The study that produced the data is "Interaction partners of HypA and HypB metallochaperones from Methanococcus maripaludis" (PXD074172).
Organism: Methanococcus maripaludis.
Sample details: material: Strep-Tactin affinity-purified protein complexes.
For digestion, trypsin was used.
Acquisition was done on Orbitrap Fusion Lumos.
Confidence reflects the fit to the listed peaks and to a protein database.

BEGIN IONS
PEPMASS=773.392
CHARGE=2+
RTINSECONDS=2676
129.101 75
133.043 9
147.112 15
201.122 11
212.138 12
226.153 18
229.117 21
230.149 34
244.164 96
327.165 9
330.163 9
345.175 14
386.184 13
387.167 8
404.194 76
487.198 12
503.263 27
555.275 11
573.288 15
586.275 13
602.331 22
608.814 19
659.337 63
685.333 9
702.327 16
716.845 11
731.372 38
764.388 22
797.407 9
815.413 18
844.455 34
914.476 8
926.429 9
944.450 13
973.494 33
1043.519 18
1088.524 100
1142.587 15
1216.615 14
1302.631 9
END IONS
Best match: LDTKDELEVVC[Carbamidomethyl]PK [0.99]
Mods: carbamidomethylation on C11 | Theoretical neutral mass: 1544.7756 Da | Protein: Hydrogenase maturation factor HypA (hypA, Q6M0H0) | Neutral mass: 1544.769 Da | Order not shown by the fragments: none
Peaks accounted for:
1088.52 y9
244.16 y2
404.19 y3
129.10 y1-18
659.34 y11^2
731.37 y6
844.46 y7
230.15 internal TK
973.49 y8
503.26 y4
602.33 y5
764.39 p-18^2
229.12 b2
608.81 y10^2
226.15 y2-18
1043.52 b9
815.41 b7
702.33 b6
147.11 y1
573.29 b5
1142.59 b10
345.18 internal DTK
1216.62 y10
944.45 b8
386.18 y3-18
487.20 internal DELE
212.14 internal TK-18
716.85 y12^2
555.28 b5-18
201.12 a2
330.16 b3
1302.63 b11
797.41 b7-18
327.17 internal DTK-18
133.04 Imm-C(cam)
387.17 y3-17